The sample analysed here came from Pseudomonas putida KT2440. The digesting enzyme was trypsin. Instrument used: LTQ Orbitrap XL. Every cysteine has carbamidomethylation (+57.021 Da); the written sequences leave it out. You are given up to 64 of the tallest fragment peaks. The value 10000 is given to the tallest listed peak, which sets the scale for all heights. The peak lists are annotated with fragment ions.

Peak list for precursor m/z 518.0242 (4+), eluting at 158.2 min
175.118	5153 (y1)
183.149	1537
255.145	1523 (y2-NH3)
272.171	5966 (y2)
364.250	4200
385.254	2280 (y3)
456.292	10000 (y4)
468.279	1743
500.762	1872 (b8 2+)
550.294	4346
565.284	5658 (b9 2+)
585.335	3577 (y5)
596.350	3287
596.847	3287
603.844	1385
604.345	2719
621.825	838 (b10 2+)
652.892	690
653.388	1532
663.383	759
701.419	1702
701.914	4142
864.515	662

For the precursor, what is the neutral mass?
A neutral mass of 2068.068 Da follows from (m/z − 1.00728) × 4.

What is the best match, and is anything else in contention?
KDSDRWLVELNQEAIPR
ID confidence: very high, 99%